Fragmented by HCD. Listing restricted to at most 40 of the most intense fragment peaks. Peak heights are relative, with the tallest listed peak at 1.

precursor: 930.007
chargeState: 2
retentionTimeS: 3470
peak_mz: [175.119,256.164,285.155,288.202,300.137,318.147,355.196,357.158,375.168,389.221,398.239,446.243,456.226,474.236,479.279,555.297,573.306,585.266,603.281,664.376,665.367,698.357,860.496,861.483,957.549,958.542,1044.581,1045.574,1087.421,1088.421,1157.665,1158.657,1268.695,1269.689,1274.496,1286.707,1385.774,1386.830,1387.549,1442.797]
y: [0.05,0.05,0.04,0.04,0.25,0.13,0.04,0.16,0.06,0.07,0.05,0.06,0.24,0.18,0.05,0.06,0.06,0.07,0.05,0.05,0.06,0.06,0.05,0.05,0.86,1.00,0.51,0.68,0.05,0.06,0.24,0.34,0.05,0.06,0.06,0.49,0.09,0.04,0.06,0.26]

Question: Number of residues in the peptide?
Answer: 17 residues long.

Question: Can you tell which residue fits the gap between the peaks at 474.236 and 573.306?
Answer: Peak-to-peak difference 99.070; matches valine (V), residue mass 99.068.

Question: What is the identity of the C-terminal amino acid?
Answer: R, arginine.

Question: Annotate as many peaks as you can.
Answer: y1 +R = 175.12 | y2 +L = 288.20 | y5 +TFQ = 664.38 | y7 +PV = 860.50 | y8 +P = 957.55 | y8^2+ = 479.28 | y9 +S = 1044.58 | y10 +L = 1157.67 | y11 +Q[+0.9840] = 1286.71 | y12 +V = 1385.77 | y13 +G = 1442.80 | b3 +VSM = 318.15 | b5 +VG = 474.24 | b6 +V = 573.31 | y11-H2O = 1268.70 | y11-NH3 = 1269.69 | b3-H2O = 300.14 | b5-H2O = 456.23 | b6-H2O = 555.30 | a5 = 446.24 | internal-VGV = 256.16 | internal-SMVG = 375.17

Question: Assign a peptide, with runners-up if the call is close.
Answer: VSMVGVQ[+0.9840]LSPPVTFQLR
Certainty: secure, 98%